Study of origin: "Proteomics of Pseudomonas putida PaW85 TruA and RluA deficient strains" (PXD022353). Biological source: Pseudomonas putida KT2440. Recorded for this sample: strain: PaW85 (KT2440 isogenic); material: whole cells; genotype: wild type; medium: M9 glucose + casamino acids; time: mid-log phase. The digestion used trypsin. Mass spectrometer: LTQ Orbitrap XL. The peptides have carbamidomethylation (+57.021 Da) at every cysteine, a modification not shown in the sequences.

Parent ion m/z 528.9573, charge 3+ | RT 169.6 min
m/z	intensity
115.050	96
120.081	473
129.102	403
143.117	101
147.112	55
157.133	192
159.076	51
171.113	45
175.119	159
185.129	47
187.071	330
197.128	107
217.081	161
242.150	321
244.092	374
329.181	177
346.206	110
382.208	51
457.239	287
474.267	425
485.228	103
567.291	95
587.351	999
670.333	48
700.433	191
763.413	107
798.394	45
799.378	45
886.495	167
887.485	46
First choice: GGEIQITDALLQQAK
Est. probability: 0.99
Mods: none
Calculated monoisotopic mass: 1583.8519 Da
Mass error: -1.1 ppm
Intensity explained: 77%
Bonds covered: 9 of 14
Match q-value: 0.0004
Organism: Pseudomonas putida
Marked peaks: 587.351 -> y5; 474.267 -> y4; 129.102 -> y1-H2O; 244.092 -> b3; 187.071 -> internal GE; 242.150 -> internal IQ; 457.239 -> y4-NH3; 157.133 -> internal AL-CO; 700.433 -> y6; 329.181 -> y3-NH3; 886.495 -> y8; 217.081 -> internal TD; 346.206 -> y3; 485.228 -> b5; 115.050 -> b2; 147.112 -> y1; 159.076 -> internal GE-CO; 185.129 -> internal AL